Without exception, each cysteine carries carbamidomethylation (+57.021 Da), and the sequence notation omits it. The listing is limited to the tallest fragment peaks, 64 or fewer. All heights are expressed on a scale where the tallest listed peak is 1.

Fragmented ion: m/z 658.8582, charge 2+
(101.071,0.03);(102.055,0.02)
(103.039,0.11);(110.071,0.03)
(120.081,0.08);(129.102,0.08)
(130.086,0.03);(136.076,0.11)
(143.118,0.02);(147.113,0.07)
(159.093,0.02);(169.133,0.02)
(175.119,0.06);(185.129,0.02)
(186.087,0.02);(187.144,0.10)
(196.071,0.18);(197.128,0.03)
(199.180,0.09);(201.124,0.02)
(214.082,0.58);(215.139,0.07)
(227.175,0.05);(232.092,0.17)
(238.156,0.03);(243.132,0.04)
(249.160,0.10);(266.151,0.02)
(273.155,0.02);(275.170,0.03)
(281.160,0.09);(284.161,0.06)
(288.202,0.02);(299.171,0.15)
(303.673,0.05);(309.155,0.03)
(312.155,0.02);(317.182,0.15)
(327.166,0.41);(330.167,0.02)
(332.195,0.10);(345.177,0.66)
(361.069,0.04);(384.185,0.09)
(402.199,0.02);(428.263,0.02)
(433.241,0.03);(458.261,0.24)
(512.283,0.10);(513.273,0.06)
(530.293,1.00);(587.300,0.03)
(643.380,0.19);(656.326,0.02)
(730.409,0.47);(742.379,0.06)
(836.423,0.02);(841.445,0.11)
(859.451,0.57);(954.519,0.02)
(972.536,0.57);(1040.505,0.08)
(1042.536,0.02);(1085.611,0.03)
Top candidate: [+43.0058]-STILESLPTGQK [90%]
Modifications: carbamylation on the N-terminus | Elemental formula: C56H97N15O21 | Calculated mass: 1315.6983 Da | Share of listed intensity explained: 81% | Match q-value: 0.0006 | Measured neutral mass: 1315.702 Da | Stretches of unproven order: S1-T2
Assignments:
(101.071,0.03) imm Q;(102.055,0.02) imm E
(103.039,0.11) ?;(110.071,0.03) ?
(120.081,0.08) ?;(129.102,0.08) y1-H2O
(130.086,0.03) y1-NH3;(136.076,0.11) ?
(143.118,0.02) ?;(147.113,0.07) y1
(159.093,0.02) ?;(169.133,0.02) ?
(175.119,0.06) ?;(185.129,0.02) ?
(186.087,0.02) int GQ;(187.144,0.10) int TI-CO
(196.071,0.18) ?;(197.128,0.03) int TI-H2O
(199.180,0.09) int IL-CO;(201.124,0.02) int SL
(214.082,0.58) b2-H2O;(215.139,0.07) int TI
(227.175,0.05) int IL;(232.092,0.17) b2
(238.156,0.03) ?;(243.132,0.04) int LE
(249.160,0.10) ?;(266.151,0.02) ?
(273.155,0.02) ?;(275.170,0.03) y2
(281.160,0.09) ?;(284.161,0.06) ?
(288.202,0.02) ?;(299.171,0.15) ?
(303.673,0.05) ?;(309.155,0.03) ?
(312.155,0.02) int LES-H2O;(317.182,0.15) a3
(327.166,0.41) b3-H2O;(330.167,0.02) int LES
(332.195,0.10) y3;(345.177,0.66) b3
(361.069,0.04) ?;(384.185,0.09) int PTGQ
(402.199,0.02) ?;(428.263,0.02) ?
(433.241,0.03) y4;(458.261,0.24) b4
(512.283,0.10) y5-H2O;(513.273,0.06) y5-NH3
(530.293,1.00) y5;(587.300,0.03) b5
(643.380,0.19) y6;(656.326,0.02) b6-H2O
(730.409,0.47) y7;(742.379,0.06) ?
(836.423,0.02) ?;(841.445,0.11) y8-H2O
(859.451,0.57) y8;(954.519,0.02) y9-H2O
(972.536,0.57) y9;(1040.505,0.08) ?
(1042.536,0.02) b10;(1085.611,0.03) y10

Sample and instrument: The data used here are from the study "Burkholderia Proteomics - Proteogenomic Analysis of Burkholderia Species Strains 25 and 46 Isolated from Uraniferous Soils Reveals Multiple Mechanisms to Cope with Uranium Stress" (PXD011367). Origin (species): Burkholderia sp. H5.7(2011). Experimental condition: strain: SRS-46; genome: SAMN08567954; material: cells; treatment: uranyl nitrate; dose: 1000 µM uranium; time: 1 day; medium: 4 M medium with 0.04% yeast extract. Protease: trypsin. The peptides were measured on Q Exactive.